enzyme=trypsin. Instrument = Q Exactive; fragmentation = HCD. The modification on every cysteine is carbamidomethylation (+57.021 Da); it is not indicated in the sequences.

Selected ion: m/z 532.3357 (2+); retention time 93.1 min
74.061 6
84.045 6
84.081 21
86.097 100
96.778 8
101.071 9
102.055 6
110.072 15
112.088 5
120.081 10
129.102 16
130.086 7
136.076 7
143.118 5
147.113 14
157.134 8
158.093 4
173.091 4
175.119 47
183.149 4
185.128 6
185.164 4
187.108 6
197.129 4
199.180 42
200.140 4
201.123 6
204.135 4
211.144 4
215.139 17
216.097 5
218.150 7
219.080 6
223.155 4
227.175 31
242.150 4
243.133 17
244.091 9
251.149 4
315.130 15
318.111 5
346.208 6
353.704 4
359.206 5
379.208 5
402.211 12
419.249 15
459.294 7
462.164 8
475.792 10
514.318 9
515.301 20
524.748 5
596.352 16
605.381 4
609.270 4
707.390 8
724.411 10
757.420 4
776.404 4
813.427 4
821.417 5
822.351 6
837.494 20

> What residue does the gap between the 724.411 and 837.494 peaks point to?
The gap is 113.083, which matches leucine or isoleucine (L/I), residue mass 113.084.

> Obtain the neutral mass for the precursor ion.
Applying (m/z − 1.00728) × 2 yields 1062.657 Da.

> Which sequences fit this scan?
LLLQHLQAK 99%

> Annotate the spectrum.
imm. Q-17: 84.05
imm. K-17: 84.08
imm. L/I: 86.10
imm. Q: 101.07
imm. H: 110.07
y1-18: 129.10
y1-17: 130.09
y1: 147.11
a2: 199.18
y2-18: 200.14
y2-17: 201.12
y2: 218.15
int. HL-28: 223.16
b2: 227.18
int. LQ: 242.15
int. HL: 251.15
y3: 346.21
int. LQH: 379.21
y7^2: 419.25
y4: 459.29
y8^2: 475.79
y5: 596.35
b5: 605.38
y6-17: 707.39
y6: 724.41
y7: 837.49

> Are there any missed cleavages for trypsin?
There are none.

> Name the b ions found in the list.
b2 and b5.

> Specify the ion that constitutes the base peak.
Ion: imm. L/I. m/z: 86.097. Corresponds to the immonium ion of leucine or isoleucine.